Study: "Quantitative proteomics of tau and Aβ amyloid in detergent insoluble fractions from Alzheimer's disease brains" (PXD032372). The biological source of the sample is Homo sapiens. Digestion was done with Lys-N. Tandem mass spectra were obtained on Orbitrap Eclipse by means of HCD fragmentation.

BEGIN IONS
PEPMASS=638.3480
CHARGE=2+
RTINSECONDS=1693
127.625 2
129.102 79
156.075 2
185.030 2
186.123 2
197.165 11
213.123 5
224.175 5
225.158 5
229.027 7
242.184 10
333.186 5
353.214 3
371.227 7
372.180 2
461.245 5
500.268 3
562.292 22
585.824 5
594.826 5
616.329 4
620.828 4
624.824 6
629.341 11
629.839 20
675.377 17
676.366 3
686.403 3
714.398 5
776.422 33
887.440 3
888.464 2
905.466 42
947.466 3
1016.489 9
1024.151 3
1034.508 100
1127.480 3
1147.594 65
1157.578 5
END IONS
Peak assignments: 333.186 y3; 461.245 y4; 562.292 y5; 675.377 y6; 776.422 y7; 905.466 y8; 1034.508 y9; 1147.594 y10; 242.184 b2; 371.227 b3; 500.268 b4; 714.398 b6; 585.824 b10++; 1016.489 y9-H2O; 224.175 b2-H2O; 225.158 b2-NH3; 353.214 b3-H2O; 686.403 a6; 629.341 prec-H2O++; 629.839 prec-NH3++
Putative peptide: KLEETITQARS [99%]
Precursor mass error: -1.2 ppm; Explained intensity: 71%; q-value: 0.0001; Protein: Isoform 3 of Voltage-dependent calcium channel subunit alpha-2/delta-1 (CACNA2D1, P54289-3); Residues: 610-620; Protein's organism: Homo sapiens; Observed mass: 1274.681 Da